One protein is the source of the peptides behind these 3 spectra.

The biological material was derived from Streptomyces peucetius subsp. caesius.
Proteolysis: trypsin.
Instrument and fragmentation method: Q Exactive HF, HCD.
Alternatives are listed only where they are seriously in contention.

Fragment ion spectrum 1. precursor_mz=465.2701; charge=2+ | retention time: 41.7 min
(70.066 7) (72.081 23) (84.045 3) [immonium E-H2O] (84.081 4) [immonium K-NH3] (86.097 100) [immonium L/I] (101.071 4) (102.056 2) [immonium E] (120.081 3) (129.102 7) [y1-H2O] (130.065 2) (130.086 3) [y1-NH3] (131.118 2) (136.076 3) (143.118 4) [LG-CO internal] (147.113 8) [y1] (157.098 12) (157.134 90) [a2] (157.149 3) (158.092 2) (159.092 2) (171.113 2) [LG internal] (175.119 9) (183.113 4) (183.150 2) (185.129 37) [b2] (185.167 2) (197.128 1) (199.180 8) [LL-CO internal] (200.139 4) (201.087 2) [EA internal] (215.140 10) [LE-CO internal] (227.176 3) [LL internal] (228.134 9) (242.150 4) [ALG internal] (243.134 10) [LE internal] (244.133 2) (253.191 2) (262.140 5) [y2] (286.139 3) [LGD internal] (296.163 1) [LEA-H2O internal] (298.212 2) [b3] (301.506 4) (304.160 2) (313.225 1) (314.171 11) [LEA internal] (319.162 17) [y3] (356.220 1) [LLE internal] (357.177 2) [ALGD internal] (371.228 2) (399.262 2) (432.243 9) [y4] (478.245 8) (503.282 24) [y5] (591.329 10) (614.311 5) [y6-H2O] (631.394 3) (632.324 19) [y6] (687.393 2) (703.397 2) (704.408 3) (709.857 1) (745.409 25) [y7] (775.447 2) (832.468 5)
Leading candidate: ALLEALGDK
Confidence: very high

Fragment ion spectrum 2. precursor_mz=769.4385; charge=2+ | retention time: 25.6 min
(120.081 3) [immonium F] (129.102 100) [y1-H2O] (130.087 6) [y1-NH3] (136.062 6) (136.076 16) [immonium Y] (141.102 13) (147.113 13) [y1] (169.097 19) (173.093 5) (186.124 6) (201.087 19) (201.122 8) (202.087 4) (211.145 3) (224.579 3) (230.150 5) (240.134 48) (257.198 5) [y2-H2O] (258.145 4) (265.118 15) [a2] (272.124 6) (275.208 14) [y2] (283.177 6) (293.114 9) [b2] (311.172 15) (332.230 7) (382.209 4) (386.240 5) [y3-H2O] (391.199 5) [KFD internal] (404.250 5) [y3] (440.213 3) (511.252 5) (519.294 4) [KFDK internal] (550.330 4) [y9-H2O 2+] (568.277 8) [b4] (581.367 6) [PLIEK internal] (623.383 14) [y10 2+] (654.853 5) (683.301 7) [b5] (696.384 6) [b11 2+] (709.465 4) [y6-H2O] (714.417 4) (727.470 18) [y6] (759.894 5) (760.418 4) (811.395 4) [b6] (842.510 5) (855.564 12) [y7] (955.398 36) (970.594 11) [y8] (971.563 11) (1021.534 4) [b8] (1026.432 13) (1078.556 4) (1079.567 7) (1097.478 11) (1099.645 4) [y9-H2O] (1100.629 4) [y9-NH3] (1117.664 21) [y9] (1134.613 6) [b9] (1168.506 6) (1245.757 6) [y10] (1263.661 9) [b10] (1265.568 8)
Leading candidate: YEKFDKPLIEKK
Confidence: very high

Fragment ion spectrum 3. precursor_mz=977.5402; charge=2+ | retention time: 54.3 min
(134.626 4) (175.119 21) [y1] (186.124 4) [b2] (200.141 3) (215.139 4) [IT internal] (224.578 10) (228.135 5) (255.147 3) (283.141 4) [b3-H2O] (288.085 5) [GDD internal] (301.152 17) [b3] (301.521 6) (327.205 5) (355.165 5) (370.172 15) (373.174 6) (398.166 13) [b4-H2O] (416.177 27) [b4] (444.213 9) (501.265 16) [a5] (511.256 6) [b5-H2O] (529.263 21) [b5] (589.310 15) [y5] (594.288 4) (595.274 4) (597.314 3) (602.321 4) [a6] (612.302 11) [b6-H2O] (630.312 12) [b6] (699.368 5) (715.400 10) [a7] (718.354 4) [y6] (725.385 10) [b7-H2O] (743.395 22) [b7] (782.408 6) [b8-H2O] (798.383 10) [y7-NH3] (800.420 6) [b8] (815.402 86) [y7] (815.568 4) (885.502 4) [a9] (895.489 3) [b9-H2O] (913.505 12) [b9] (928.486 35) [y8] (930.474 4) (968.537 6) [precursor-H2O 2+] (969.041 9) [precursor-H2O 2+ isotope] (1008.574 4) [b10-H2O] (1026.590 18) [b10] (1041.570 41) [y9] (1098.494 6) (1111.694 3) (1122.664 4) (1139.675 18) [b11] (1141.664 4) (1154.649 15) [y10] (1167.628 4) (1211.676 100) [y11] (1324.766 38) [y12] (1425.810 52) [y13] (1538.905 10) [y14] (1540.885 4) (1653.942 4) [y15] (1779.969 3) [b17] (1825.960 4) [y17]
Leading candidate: KGDDITIGLLLPENQTAR
Confidence: very high

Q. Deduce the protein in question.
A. Substrate-binding domain-containing protein (OGH68_29060, A0ABY6IDM4).

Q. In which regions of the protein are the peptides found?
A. KGDDITIGLLLPENQTAR (41-58), YEKFDKPLIEKK (59-70), ALLEALGDK (161-169).

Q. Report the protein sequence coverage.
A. Covered: 39 of 370 residues = 11%.